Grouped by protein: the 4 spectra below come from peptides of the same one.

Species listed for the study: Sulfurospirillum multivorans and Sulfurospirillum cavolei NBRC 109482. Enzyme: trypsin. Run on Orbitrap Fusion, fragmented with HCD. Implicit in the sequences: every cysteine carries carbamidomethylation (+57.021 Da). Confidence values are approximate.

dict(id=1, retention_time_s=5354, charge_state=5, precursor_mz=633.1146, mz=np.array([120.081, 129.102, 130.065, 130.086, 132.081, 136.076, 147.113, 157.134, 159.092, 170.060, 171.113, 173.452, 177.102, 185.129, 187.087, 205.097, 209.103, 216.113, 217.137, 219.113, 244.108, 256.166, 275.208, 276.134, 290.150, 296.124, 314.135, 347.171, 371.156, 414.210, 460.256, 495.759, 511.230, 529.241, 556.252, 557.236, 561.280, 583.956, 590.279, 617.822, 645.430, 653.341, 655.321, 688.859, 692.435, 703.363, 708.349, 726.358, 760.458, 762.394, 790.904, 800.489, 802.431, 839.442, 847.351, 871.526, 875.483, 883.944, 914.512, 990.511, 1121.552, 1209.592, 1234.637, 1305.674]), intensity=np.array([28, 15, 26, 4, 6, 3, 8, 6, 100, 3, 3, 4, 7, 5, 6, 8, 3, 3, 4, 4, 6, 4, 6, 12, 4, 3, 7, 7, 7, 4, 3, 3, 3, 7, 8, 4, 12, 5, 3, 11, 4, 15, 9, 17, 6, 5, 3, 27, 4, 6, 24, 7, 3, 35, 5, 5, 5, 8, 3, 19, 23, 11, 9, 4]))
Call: N[Deamidated]GVFHVALPTDGWWGFAALMDDDEKIKK
Reliability: 95%
Ions assigned:
imm(F)	120.081
y1-18	129.102
y1-17	130.086
y1	147.113
internal-AL-28	157.134
imm(W)	159.092
internal-VA	171.113
internal-GF-28	177.102
internal-AL	185.129
internal-GF	205.097
internal-GW-28	216.113
internal-FA	219.113
internal-GW	244.108
internal-AAL	256.166
y2	275.208
internal-GFA	276.134
internal-FAA	290.150
internal-PTD-18	296.124
internal-PTD	314.135
internal-GFAA	347.171
internal-PTDG	371.156
y8(2+)	495.759
b5	556.252
internal-PTDGW	557.236
y9(2+)	561.280
y10(2+)	617.822
y5	645.430
y11(2+)	653.341
b6	655.321
y12(2+)	688.859
b7-18	708.349
b7	726.358
y6	760.458
y13(2+)	762.394
y14(2+)	790.904
b8	839.442
y7	875.483
y15(2+)	883.944
y8	990.511
y9	1121.552
b12	1209.592
y10	1234.637
y11	1305.674

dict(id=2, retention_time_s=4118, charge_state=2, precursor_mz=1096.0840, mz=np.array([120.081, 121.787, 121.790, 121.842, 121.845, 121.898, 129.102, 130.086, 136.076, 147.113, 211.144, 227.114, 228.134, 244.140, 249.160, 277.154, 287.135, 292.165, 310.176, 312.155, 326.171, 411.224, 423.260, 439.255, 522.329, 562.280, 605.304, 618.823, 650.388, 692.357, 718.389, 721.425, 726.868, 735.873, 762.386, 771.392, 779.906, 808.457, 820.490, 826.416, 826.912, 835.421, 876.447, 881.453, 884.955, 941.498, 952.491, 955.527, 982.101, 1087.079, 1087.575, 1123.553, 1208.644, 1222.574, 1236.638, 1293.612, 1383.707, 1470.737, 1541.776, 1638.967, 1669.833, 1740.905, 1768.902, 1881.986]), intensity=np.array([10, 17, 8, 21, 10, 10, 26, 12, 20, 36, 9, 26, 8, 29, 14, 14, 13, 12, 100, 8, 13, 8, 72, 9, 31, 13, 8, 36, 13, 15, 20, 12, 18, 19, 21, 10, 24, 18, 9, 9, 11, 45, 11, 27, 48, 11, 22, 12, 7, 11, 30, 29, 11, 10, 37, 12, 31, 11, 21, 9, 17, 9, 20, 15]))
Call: SRPYTLYAGNLFSAQVLYK
Reliability: 99%
Ions assigned:
imm(F)	120.081
y1-18	129.102
y1-17	130.086
imm(Y)	136.076
y1	147.113
b2-17	227.114
internal-NL	228.134
b2	244.140
internal-LY-28	249.160
internal-LY	277.154
internal-SAQ	287.135
y2-18	292.165
y2	310.176
y3	423.260
y4	522.329
b10(2+)	562.280
b5	605.304
b11(2+)	618.823
y5	650.388
b12(2+)	692.357
b6	718.389
y6	721.425
b13-18(2+)	726.868
b13(2+)	735.873
b14-18(2+)	762.386
b14(2+)	771.392
y7	808.457
b15-18(2+)	826.416
b15-17(2+)	826.912
b15(2+)	835.421
b16-17(2+)	876.447
b7	881.453
b16(2+)	884.955
b17(2+)	941.498
b8	952.491
y8	955.527
p-18(2+)	1087.079
p-17(2+)	1087.575
b10	1123.553
a11	1208.644
b11	1236.638
b12	1383.707
b13	1470.737
b14	1541.776
b15	1669.833
a16	1740.905
b16	1768.902
b17	1881.986

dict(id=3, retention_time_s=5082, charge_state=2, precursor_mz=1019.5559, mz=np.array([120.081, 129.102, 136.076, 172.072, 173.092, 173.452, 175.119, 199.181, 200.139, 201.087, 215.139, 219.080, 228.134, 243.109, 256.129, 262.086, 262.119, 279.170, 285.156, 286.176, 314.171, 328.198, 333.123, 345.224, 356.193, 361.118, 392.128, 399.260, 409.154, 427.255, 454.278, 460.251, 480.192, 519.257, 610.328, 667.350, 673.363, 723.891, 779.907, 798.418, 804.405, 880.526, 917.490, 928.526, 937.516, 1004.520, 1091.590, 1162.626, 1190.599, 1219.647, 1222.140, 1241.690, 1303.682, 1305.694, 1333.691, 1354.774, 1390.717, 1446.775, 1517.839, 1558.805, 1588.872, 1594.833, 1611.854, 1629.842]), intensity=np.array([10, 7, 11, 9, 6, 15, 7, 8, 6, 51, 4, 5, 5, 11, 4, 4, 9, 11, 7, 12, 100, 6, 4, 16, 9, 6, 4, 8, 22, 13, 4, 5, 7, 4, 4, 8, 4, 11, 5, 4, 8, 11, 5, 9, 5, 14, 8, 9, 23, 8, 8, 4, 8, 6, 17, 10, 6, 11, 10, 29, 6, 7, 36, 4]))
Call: AEIIPLSRPYTLYAGNLF
Reliability: 99%
Ions assigned:
imm(F)	120.081
imm(Y)	136.076
internal-GN	172.072
a2	173.092
internal-NL-28	200.139
b2	201.087
internal-TL	215.139
internal-NL	228.134
internal-AGN	243.109
y2	279.170
internal-GNL	285.156
a3	286.176
b3	314.171
internal-AGNL	356.193
a4	399.260
b4	427.255
internal-PLSR	454.278
b8	880.526
b11	1241.690
b12	1354.774
b13	1517.839
b14	1588.872
y14-17	1594.833
y14	1611.854

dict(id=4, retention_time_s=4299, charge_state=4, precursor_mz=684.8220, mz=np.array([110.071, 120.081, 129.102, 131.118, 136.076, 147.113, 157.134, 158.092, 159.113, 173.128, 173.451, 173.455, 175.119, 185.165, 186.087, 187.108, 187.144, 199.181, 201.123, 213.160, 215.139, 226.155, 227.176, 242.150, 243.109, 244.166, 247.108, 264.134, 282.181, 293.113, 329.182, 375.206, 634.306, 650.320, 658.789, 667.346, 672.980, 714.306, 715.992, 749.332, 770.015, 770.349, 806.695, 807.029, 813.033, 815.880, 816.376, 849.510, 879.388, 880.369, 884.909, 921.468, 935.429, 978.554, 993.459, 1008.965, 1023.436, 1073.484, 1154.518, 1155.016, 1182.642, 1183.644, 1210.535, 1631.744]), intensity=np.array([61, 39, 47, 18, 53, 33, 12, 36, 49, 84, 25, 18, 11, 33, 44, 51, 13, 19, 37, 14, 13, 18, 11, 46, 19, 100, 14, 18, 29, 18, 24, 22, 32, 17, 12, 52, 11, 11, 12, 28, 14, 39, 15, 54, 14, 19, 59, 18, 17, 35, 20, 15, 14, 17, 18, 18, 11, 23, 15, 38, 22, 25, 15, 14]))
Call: VSIQYEFTHPFEQHLMN[Deamidated]MQMPK
Reliability: 98%
Ions assigned:
imm(H)	110.071
imm(F)	120.081
y1-18	129.102
imm(Y)	136.076
y1	147.113
a2	159.113
internal-SI-28	173.128
b2	187.108
internal-SI	201.123
y2-18	226.155
internal-IQ	242.150
y2	244.166
b3-18	282.181
internal-YE	293.113
internal-SIQ	329.182
y3	375.206
y5	634.306
y16(3+)	672.980
y17(3+)	715.992
y6	749.332
y18(3+)	770.349
y19(3+)	813.033
y13(2+)	816.376
y7	880.369
y14(2+)	884.909
y15(2+)	935.429
y8	993.459
y16(2+)	1008.965
y17(2+)	1073.484
y18(2+)	1155.016
y19-17(2+)	1210.535
y13	1631.744

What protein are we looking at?
Periplasmic component of nickel/cobalt ECF transporter, NikK (SMUL_1631, A0AA86AMC1, Sulfurospirillum multivorans).

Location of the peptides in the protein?
VSIQYEFTHPFEQHLMNMQMPK (36-57), AEIIPLSRPYTLYAGNLF (140-157), SRPYTLYAGNLFSAQVLYK (146-164), NGVFHVALPTDGWWGFAALMDDDEKIKK (200-227).

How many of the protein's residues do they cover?
In residues: 75 of 248, or 30%.